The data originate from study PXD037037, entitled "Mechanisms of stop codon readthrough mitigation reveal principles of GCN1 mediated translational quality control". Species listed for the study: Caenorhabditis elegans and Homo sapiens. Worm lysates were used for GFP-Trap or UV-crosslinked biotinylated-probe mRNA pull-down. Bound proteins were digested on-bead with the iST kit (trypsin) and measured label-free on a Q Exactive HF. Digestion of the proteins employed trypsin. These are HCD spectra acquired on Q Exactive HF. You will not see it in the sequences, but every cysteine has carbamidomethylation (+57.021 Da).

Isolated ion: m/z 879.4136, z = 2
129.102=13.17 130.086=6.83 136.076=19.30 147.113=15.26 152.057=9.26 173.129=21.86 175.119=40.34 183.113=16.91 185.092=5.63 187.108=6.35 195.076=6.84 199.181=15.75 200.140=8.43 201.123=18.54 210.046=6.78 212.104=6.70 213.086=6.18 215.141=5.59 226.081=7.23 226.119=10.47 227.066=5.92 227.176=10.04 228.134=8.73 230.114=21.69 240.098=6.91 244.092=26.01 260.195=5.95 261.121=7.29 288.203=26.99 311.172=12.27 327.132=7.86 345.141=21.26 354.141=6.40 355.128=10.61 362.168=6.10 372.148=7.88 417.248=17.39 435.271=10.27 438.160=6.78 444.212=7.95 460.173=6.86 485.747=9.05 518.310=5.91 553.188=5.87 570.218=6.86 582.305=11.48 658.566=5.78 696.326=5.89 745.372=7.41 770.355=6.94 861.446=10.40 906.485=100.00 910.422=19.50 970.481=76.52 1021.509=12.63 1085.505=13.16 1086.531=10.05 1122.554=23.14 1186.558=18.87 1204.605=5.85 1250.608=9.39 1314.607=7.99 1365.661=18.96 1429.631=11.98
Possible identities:
1. VTQDQTDPQYM(+15.99)FLR - 0.99
Molecular formula: C76H116N20O26S; Theoretical neutral mass: 1756.8090 Da; Precursor error: +2.1 ppm; Matched intensity: 59%; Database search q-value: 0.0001; From protein: Spectrin beta chain (unc-70, E0AHA7); Species: Caenorhabditis elegans
Matched peaks:
imm. Y: 136.076
a2: 173.129
y1: 175.119
b2-H2O: 183.113
b2: 201.123
y2: 288.203
b3-H2O: 311.172
internal TQD-H2O: 327.132
internal TQD: 345.141
internal QDQ: 372.148
y3: 435.271
b4: 444.212
y7²⁺: 485.747
y4-CH4SO: 518.310
y4: 582.305
y5: 745.372
y12-H2O²⁺: 770.355
y7-CH4SO: 906.485
y7: 970.481
y8-CH4SO: 1021.509
y8: 1085.505
y9-CH4SO: 1122.554
y9: 1186.558
y10-CH4SO: 1250.608
y10: 1314.607
y11: 1429.631